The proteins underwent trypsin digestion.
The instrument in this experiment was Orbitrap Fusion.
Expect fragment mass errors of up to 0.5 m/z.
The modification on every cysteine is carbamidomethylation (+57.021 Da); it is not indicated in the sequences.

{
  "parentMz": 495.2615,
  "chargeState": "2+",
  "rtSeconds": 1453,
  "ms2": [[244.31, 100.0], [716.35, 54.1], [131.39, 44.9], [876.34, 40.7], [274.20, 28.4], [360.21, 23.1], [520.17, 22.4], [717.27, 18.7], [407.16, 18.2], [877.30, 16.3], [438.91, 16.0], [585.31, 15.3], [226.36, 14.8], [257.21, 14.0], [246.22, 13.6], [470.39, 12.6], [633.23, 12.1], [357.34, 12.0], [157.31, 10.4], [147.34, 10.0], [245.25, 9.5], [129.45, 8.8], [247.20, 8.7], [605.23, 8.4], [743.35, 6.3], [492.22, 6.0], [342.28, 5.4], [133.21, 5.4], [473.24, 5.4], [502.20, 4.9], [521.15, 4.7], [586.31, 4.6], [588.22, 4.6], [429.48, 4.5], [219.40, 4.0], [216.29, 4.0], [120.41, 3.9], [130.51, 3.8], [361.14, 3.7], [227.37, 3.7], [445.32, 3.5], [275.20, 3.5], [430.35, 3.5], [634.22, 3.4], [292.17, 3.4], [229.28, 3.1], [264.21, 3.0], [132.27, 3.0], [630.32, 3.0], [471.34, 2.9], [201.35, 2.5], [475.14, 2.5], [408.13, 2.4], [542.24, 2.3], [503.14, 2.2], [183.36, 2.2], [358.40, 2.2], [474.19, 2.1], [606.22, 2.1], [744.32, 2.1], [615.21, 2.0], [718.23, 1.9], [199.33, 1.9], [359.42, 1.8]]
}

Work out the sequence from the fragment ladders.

The precursor ion at m/z 495.2615 carries charge 2+, so its neutral mass is 988.508 Da.

The y series goes from the C-terminus, and its starting value is water plus a proton (19.018):
y1 147.34: +128.32 = K/Q
y2 244.31: +96.97 = P
y3 357.34: +113.03 = L/I
y4 470.39: +113.05 = L/I
y5 585.31: +114.92 = D
y6 716.35: +131.04 = M
y7 876.34: +159.99 = C(+57.02)
Between the last y ion and the whole peptide (MH+): 113.18 = L/I

b ions: N-terminus first, starting mass one proton (1.007):
b2 274.20: +273.19 = a gap that fits C(+57.02) + L/I, or S + W (order open)
b4 520.17: +245.97 = a gap that fits D + M, or F + V, or M(+15.99) + V (order open)
b5 633.23: +113.06 = L/I
Step from the final b ion to the whole peptide (MH+ - H2O): 338.28 = an unassigned stretch

Match: LCMDLLPK, calculated mass 988.509 Da. Caveat: nothing in these steps tells L from I or K from Q.

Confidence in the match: 0.99
What each peak is: 147.34 y1, 244.31 y2, 246.22 a2, 274.20 b2, 357.34 y3, 358.40 y3 iso1, 438.91 y7(2+), 470.39 y4, 471.34 y4 iso1, 492.22 a4, 502.20 b4-H2O, 503.14 b4-H2O iso1, 520.17 b4, 521.15 b4 iso1, 585.31 y5, 586.31 y5 iso1, 615.21 b5-H2O, 633.23 b5, 634.22 b5 iso1, 716.35 y6, 717.27 y6 iso1, 876.34 y7, 877.30 y7 iso1